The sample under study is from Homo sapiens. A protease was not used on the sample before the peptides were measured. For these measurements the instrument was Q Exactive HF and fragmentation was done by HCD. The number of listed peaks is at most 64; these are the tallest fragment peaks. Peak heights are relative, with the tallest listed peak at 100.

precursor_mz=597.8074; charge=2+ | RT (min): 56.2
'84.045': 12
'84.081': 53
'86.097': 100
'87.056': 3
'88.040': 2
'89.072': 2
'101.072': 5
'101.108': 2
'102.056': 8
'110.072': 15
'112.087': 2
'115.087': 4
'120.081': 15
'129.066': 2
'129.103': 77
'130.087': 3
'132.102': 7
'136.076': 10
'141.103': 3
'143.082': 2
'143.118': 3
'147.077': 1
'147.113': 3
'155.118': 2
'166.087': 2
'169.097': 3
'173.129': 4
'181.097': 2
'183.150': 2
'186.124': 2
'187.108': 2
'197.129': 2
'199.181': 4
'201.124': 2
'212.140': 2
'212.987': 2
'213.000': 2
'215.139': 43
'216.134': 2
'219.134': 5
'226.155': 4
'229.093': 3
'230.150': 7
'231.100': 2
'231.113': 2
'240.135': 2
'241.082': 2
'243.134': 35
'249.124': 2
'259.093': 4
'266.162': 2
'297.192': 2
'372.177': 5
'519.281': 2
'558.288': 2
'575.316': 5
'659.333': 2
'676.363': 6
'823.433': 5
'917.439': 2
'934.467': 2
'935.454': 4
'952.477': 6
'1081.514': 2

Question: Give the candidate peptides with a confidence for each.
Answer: {"IEEFTKNNSL": 0.99}

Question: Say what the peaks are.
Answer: 84.05 Imm-E-H2O, 84.08 Imm-K-NH3, 86.10 Imm-L/I, 87.06 Imm-N, 101.11 Imm-K, 102.06 Imm-E, 120.08 Imm-F, 132.10 y1, 201.12 y2-H2O, 212.14 TK-H2O internal, 215.14 a2, 219.13 y2, 229.09 NN internal, 230.15 TK internal, 231.10 EE-CO internal, 231.11 FT-H2O internal, 241.08 EE-H2O internal, 243.13 b2, 249.12 FT internal, 259.09 EE internal, 372.18 b3, 558.29 y5-NH3, 575.32 y5, 659.33 y6-NH3, 676.36 y6, 823.43 y7, 934.47 y8-H2O, 935.45 y8-NH3, 952.48 y8, 1081.51 y9